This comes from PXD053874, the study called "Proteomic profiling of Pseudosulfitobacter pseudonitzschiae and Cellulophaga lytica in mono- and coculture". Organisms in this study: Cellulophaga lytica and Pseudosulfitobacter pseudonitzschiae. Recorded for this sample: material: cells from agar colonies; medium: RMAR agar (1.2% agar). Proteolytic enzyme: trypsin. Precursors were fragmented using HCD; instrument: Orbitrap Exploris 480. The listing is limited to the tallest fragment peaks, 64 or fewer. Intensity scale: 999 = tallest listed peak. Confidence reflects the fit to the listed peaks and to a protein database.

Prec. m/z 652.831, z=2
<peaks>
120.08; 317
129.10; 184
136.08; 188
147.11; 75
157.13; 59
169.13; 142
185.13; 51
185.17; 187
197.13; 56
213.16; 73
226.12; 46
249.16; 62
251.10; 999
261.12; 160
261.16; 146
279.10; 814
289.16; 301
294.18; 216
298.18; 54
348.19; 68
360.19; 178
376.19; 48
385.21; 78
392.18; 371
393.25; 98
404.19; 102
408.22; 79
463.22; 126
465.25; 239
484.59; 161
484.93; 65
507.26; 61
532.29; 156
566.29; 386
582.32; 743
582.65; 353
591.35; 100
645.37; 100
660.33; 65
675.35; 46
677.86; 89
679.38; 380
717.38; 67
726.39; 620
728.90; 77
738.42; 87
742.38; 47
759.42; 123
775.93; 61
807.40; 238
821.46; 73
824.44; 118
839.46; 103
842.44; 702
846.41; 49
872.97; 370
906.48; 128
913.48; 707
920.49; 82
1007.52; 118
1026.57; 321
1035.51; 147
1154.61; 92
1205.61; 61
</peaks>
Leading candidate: DYLAYLTGFNK (very strong, 99%)
Mods: none
Intensity explained: 50%
Bond coverage: 9 of 10
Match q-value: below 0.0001
Measured neutral mass: 1303.647 Da
Order taken from the database: D1-Y2
Annotation:
120.08 → F immonium
129.10 → y1-H2O
136.08 → Y immonium
147.11 → y1
157.13 → LA-CO internal
185.13 → LA internal
251.10 → a2
261.16 → y2
279.10 → b2
348.19 → YLA internal
392.18 → b3
408.22 → y3
463.22 → b4
465.25 → y4
566.29 → y5
679.38 → y6
824.44 → y7-H2O
842.44 → y7
913.48 → y8
1026.57 → y9